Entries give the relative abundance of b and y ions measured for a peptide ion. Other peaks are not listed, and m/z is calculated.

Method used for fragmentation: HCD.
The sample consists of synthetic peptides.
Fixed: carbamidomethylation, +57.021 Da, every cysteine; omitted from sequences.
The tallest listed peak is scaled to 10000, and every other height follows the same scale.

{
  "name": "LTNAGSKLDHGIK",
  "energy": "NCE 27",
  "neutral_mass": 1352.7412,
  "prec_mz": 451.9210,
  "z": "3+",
  "mz_values": [147.113, 215.139, 260.197, 317.218, 329.182, 341.698, 449.261, 454.277, 477.772, 513.291, 547.783, 569.304, 570.312, 604.325, 620.836, 682.388, 810.483, 897.515, 954.537],
  "intensity_values": [700, 1500, 100, 400, 100, 100, 200, 1500, 1500, 2100, 300, 500, 7798, 300, 10000, 700, 200, 300, 600],
  "label": ["y1+", "b2+", "y2+", "y3+", "b3+", "y6++", "y8++", "y4+", "y9++", "y10++", "b11++", "y5+", "y11++", "b12++", "y12++", "y6+", "y7+", "y8+", "y9+"]
}

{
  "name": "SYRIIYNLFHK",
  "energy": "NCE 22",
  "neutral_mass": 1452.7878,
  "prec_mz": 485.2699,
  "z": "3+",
  "mz_values": [147.113, 251.103, 260.648, 272.666, 284.172, 317.190, 329.687, 398.721, 407.204, 411.219, 431.240, 455.743, 467.761, 512.285, 520.288, 524.303, 544.324, 602.353, 633.372, 654.348, 658.367, 683.885, 796.435, 821.430, 910.478, 934.515, 1023.562, 1170.631],
  "intensity_values": [1100, 500, 800, 900, 1200, 2200, 1600, 1801, 400, 3201, 6001, 2500, 300, 900, 4800, 200, 4700, 2300, 10000, 1700, 7202, 900, 3101, 5098, 3501, 200, 300, 500],
  "label": ["y1+", "b2+", "b4++", "y4++", "y2+", "b5++", "y5++", "b6++", "b3+", "y6++", "y3+", "b7++", "y7++", "b8++", "b4+", "y8++", "y4+", "y9++", "b5+", "b10++", "y5+", "y10++", "b6+", "y6+", "b7+", "y7+", "b8+", "b9+"]
}

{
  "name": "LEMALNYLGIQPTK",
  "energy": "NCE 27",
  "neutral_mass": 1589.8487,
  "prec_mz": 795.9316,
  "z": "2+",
  "mz_values": [147.113, 243.134, 248.160, 345.213, 374.174, 445.212, 473.272, 517.287, 558.296, 573.830, 586.356, 643.377, 672.339, 674.868, 739.390, 756.461, 835.402, 919.525, 948.486, 1005.507, 1033.568, 1118.591, 1146.652, 1217.689, 1246.650, 1348.729, 1477.772],
  "intensity_values": [900, 8701, 500, 8999, 3701, 4199, 2800, 100, 1400, 300, 900, 7402, 800, 700, 100, 6401, 1100, 4800, 400, 700, 10000, 400, 5898, 3899, 300, 3101, 200],
  "label": ["y1+", "b2+", "y2+", "y3+", "b3+", "b4+", "y4+", "y9++", "b5+", "y10++", "y5+", "y6+", "b6+", "y12++", "y13++", "y7+", "b7+", "y8+", "b8+", "b9+", "y9+", "b10+", "y10+", "y11+", "b11+", "y12+", "y13+"]
}

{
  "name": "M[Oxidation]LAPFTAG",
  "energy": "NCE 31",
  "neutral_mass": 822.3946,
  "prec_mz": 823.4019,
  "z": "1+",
  "mz_values": [248.124, 261.127, 332.164, 395.193, 492.245, 563.282, 576.285, 677.333],
  "intensity_values": [1899, 9102, 8398, 700, 10000, 1500, 400, 500],
  "label": ["y3+", "b2+", "b3+", "y4+", "y5+", "y6+", "b5+", "b6+"]
}

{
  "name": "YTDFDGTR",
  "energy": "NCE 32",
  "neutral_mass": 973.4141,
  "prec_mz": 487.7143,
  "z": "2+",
  "mz_values": [175.119, 265.118, 298.145, 333.188, 380.145, 448.215, 595.283, 710.310, 811.358],
  "intensity_values": [600, 1200, 100, 4900, 300, 1801, 4500, 10000, 6099],
  "label": ["y1+", "b2+", "y5++", "y3+", "b3+", "y4+", "y5+", "y6+", "y7+"]
}

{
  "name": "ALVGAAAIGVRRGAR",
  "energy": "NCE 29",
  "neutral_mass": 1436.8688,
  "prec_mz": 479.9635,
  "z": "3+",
  "mz_values": [175.119, 185.128, 284.197, 478.299, 513.818, 549.336, 577.847, 627.381, 683.923],
  "intensity_values": [200, 3501, 300, 400, 900, 1899, 10000, 9102, 300],
  "label": ["y1+", "b2+", "b3+", "y9++", "y10++", "y11++", "y12++", "y13++", "y14++"]
}

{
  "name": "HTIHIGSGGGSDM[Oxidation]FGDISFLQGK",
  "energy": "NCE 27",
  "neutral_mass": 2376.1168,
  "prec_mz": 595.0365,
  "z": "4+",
  "mz_values": [147.113, 204.134, 239.114, 245.132, 332.193, 422.856, 445.277, 459.233, 489.257, 490.886, 502.749, 556.293, 560.263, 592.345, 595.934, 633.780, 679.377, 707.314, 735.825, 792.461, 793.339, 907.488, 964.510, 1111.578],
  "intensity_values": [800, 1801, 200, 300, 1600, 2400, 1500, 800, 900, 300, 400, 300, 10000, 2200, 300, 9302, 7700, 900, 400, 2100, 5200, 2200, 3701, 1100],
  "label": ["y1+", "y2+", "b2+", "b4++", "y3+", "b13+++", "y4+", "b10++", "b4+", "b15+++", "b11++", "y10++", "b12++", "y5+", "b18+++", "b13++", "y6+", "b14++", "b15++", "y7+", "b16++", "y8+", "y9+", "y10+"]
}